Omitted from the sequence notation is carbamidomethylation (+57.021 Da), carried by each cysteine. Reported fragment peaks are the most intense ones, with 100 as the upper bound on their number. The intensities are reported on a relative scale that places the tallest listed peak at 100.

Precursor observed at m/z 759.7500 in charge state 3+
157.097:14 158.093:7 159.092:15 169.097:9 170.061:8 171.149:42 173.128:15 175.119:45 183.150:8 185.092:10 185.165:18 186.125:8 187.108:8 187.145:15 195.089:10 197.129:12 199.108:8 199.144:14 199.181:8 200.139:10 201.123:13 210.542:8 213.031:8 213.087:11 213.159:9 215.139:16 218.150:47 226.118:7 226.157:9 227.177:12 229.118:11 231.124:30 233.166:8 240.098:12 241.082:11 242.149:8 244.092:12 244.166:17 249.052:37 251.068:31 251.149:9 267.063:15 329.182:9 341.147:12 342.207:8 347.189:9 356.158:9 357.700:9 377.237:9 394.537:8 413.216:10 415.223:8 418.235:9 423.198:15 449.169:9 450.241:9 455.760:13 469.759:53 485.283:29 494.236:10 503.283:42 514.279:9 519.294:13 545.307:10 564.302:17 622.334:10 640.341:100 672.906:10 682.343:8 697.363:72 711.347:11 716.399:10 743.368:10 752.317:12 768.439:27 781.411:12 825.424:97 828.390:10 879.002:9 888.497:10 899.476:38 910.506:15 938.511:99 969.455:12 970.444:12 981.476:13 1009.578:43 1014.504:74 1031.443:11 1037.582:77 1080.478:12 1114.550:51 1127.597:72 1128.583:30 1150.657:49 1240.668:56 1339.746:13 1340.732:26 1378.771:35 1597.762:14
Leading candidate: GTGRIPDQLVILDMKHGVEAK
Assignment confidence: confident
From protein: Transmembrane emp24 domain-containing protein 10 (TMED10, P49755)
Protein positions: 113-133
Precursor neutral mass: 2276.228 Da
Order not shown by the fragments: G1-I5, P6-D7, G17-V18, A20-K21
Peak assignments: 157.097 [int GV], 185.092 [int PD-CO], 185.165 [int LV-CO], 195.089 [int HG], 199.181 [int IL-CO], 200.139 [y2-H2O+], 201.123 [y2-NH3+], 213.087 [int PD], 213.159 [int LV], 218.150 [y2+], 227.177 [int IL], 229.118 [int LD], 242.149 [int QL], 244.092 [int DQ], 329.182 [y3-H2O+], 341.147 [int PDQ], 347.189 [y3+], 413.216 [b8++], 423.198 [int HGVE], 450.241 [y8++], 469.759 [b9++], 485.283 [b5+], 503.283 [y5+], 519.294 [b10++], 564.302 [y10++], 622.334 [y6-H2O+], 640.341 [y6+], 697.363 [b7+], 768.439 [y7+], 825.424 [b8+], 899.476 [y8+], 910.506 [a9+], 938.511 [b9+], 1009.578 [a10+], 1014.504 [y9+], 1037.582 [b10+], 1127.597 [y10+], 1150.657 [b11+], 1240.668 [y11+], 1339.746 [y12+], 1378.771 [b13+]

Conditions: The sample under study is from Homo sapiens. Digestion: trypsin. Precursor fragmentation: HCD.